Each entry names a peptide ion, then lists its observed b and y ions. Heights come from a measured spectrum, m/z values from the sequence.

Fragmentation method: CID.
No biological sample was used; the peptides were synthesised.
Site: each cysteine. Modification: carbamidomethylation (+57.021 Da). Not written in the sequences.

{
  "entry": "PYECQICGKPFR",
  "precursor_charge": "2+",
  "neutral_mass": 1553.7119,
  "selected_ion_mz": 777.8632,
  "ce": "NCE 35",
  "mz_array": [261.123,322.187,390.166,419.240,439.239,503.269,547.335,550.197,583.284,604.357,617.273,647.805,678.255,729.337,764.387,791.339,877.471,951.370,1005.530,1008.391,1136.486,1165.561,1233.539,1294.603,1380.608,1457.666],
  "intensity_array": [9,3,21,100,1,3,11,13,19,44,2,48,20,45,81,22,39,13,24,7,51,42,2,21,7,2],
  "ion": ["b2","y2","b3","y3","y7(2+)","y8(2+)","y4","b4","y9(2+)","y5","b10(2+)","y10(2+)","b5","y11(2+)","y6","b6","y7","b7","y8","b8","b9","y9","b10","y10","b11","y11"]
}

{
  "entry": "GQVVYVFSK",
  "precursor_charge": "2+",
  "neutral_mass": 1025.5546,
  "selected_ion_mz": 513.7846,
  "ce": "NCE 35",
  "mz_array": [147.113,186.087,234.145,240.644,285.156,322.176,381.213,384.224,480.282,485.274,547.287,643.345,646.356,742.413,793.424,841.482,880.456,969.540],
  "intensity_array": [1,41,8,2,40,1,13,27,8,10,6,51,13,100,9,78,2,1],
  "ion": ["y1","b2","y2","y4(2+)","b3","y5(2+)","y3","b4","y4","y8(2+)","b5","y5","b6","y6","b7","y7","b8","y8"]
}

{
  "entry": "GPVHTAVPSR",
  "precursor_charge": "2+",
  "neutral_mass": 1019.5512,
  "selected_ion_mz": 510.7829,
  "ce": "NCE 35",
  "mz_array": [155.081,175.119,254.150,262.151,265.158,282.150,315.682,359.204,380.211,384.212,391.209,433.746,458.272,482.272,492.257,529.309,563.294,630.357,662.362,759.415,767.416,846.447,866.484],
  "intensity_array": [3,4,4,1,1,1,1,56,1,100,37,9,26,7,32,59,12,93,41,8,29,4,7],
  "ion": ["b2","y1","b3","y2","y5(2+)","b6(2+)","y6(2+)","y3","b8(2+)","y7(2+)","b4","y8(2+)","y4","y9(2+)","b5","y5","b6","y6","b7","b8","y7","b9","y8"]
}

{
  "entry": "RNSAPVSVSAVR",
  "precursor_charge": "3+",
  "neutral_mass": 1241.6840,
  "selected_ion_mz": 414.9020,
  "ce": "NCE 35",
  "mz_array": [136.079,173.116,175.119,215.114,216.632,263.640,266.166,271.151,274.187,309.682,313.174,345.224,356.690,358.183,359.216,406.225,407.743,429.220,432.257,443.261,449.741,485.259,526.273,531.325,534.793,543.799,618.357,625.342,712.374,717.425,811.442,814.478,898.474,969.511],
  "intensity_array": [1,1,2,4,2,35,13,1,14,29,20,29,19,4,1,38,13,26,100,1,37,10,3,17,3,1,32,26,12,2,1,1,1,1],
  "ion": ["b2(2+)","y3(2+)","y1","b4(2+)","y4(2+)","b5(2+)","y5(2+)","b2","y2","y6(2+)","b6(2+)","y3","b7(2+)","b3","y7(2+)","b8(2+)","y8(2+)","b4","y4","y9(2+)","b9(2+)","b10(2+)","b5","y5","b11(2+)","y11(2+)","y6","b6","b7","y7","b8","y8","b9","b10"]
}

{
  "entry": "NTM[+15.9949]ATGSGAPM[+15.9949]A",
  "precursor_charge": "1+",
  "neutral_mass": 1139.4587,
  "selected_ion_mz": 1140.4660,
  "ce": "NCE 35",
  "mz_array": [334.143,405.180,462.202,549.234,592.240,606.255,679.272,707.303,736.293,778.340,807.330,904.383,925.375,1026.423,1051.418],
  "intensity_array": [13,4,6,4,5,12,2,27,6,6,100,1,10,10,7],
  "ion": ["y3","y4","y5","y6","b6","y7","b7","y8","b8","y9","b9","b10","y10","y11","b11"]
}

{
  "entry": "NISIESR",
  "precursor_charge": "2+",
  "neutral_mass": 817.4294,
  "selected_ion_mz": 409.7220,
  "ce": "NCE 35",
  "mz_array": [175.119,228.134,252.642,262.151,296.158,315.166,352.701,391.194,428.250,504.278,557.293,591.310,644.325,704.394],
  "intensity_array": [1,36,1,2,1,3,2,6,1,8,1,100,1,1],
  "ion": ["y1","b2","y4(2+)","y2","y5(2+)","b3","y6(2+)","y3","b4","y4","b5","y5","b6","y6"]
}

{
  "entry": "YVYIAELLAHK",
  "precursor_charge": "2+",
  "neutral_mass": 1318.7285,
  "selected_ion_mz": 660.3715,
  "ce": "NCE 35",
  "mz_array": [263.139,284.172,355.209,391.232,426.202,447.774,468.293,529.306,539.286,578.840,581.377,587.319,610.324,710.420,739.366,781.457,852.450,894.541,965.534,1036.571,1057.604,1156.672,1173.630],
  "intensity_array": [21,4,14,1,34,4,15,100,8,10,16,1,7,29,9,92,11,43,11,7,83,1,13],
  "ion": ["b2","y2","y3","y7(2+)","b3","y8(2+)","y4","y9(2+)","b4","y10(2+)","y5","b10(2+)","b5","y6","b6","y7","b7","y8","b8","b9","y9","y10","b10"]
}

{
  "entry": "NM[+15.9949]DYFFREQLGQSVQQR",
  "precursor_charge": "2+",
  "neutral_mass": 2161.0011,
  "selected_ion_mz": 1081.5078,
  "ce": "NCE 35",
  "mz_array": [303.178,377.113,431.236,458.254,522.283,530.305,540.176,560.232,617.337,624.261,664.855,680.803,687.244,709.314,738.389,745.395,773.343,802.417,811.924,816.859,834.313,866.393,893.455,915.501,930.423,950.969,990.414,994.452,1024.486,1043.559,1119.456,1172.602,1247.515,1328.703,1360.599,1417.620,1475.771,1545.679,1622.840,1632.711,1731.780,1859.838,1987.897],
  "intensity_array": [1,1,2,1,1,2,1,1,3,1,1,1,1,1,2,2,1,6,4,1,1,1,100,4,1,17,2,2,2,10,3,6,1,1,3,1,1,2,1,1,2,1,2],
  "ion": ["y2","b3","y3","y8(2+)","y9(2+)","y4","b4","b8(2+)","y5","b9(2+)","y11(2+)","b10(2+)","b5","b11(2+)","y12(2+)","y6","b12(2+)","y7","y13(2+)","b13(2+)","b6","b14(2+)","y14(2+)","y8","b15(2+)","y15(2+)","b7","b16(2+)","y16(2+)","y9","b8","y10","b9","y11","b10","b11","y12","b12","y13","b13","b14","b15","b16"]
}

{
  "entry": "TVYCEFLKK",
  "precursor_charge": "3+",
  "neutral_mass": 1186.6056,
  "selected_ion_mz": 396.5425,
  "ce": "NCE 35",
  "mz_array": [138.108,147.113,194.650,201.123,268.184,275.208,332.705,364.187,388.292,412.720,494.252,524.217,535.360,543.786,653.260,664.403,800.328,824.433,913.412],
  "intensity_array": [1,1,1,11,1,1,1,1,1,1,100,1,1,4,1,1,1,1,1],
  "ion": ["y2(2+)","y1","y3(2+)","b2","y4(2+)","y2","y5(2+)","b3","y3","y6(2+)","y7(2+)","b4","y4","y8(2+)","b5","y5","b6","y6","b7"]
}

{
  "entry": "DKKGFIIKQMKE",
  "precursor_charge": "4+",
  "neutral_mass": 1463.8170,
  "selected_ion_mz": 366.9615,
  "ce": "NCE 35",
  "mz_array": [124.746,148.060,186.616,192.776,204.102,215.126,221.788,244.129,259.483,268.131,268.166,276.155,288.661,310.864,332.178,345.203,346.200,365.207,372.224,388.720,397.230,401.745,407.906,429.246,439.929,445.262,450.604,465.792,529.821,535.254,547.307,576.314,595.342,663.349,675.402,689.398,802.482],
  "intensity_array": [1,21,1,1,1,100,1,2,13,6,6,11,2,3,3,4,4,1,1,14,1,10,7,2,17,5,6,8,2,3,3,1,5,1,1,2,2],
  "ion": ["b3(3+)","y1","b3(2+)","b5(3+)","y3(2+)","b4(2+)","y5(3+)","b2","y6(3+)","y4(2+)","b7(3+)","y2","b5(2+)","b8(3+)","y5(2+)","b6(2+)","y8(3+)","y9(3+)","b3","y6(2+)","b10(3+)","b7(2+)","y10(3+)","b4","b11(3+)","y7(2+)","y11(3+)","b8(2+)","b9(2+)","y4","y9(2+)","b5","b10(2+)","y5","y11(2+)","b6","b7"]
}

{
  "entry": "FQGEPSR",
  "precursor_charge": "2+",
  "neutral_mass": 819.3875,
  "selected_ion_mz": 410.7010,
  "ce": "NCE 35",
  "mz_array": [175.119,262.151,273.138,276.134,333.156,337.167,359.204,462.198,488.246,545.268,559.251,646.283,673.326],
  "intensity_array": [1,1,1,57,3,5,21,9,3,100,1,1,2],
  "ion": ["y1","y2","y5(2+)","b2","b3","y6(2+)","y3","b4","y4","y5","b5","b6","y6"]
}

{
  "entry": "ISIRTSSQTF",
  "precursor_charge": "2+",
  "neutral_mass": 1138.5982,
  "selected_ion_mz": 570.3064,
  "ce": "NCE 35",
  "mz_array": [166.086,201.123,267.134,286.182,314.207,329.698,373.214,395.193,413.706,437.243,470.248,470.309,482.225,487.767,513.764,658.388,670.304,745.420,826.405,873.479,939.489,974.527,1026.521],
  "intensity_array": [5,3,40,1,1,1,1,4,4,9,55,55,8,100,2,20,8,12,9,72,11,25,4],
  "ion": ["y1","b2","y2","b5(2+)","b3","b6(2+)","b7(2+)","y3","y7(2+)","b8(2+)","y8(2+)","b4","y4","b9(2+)","y9(2+)","b6","y6","b7","y7","b8","y8","b9","y9"]
}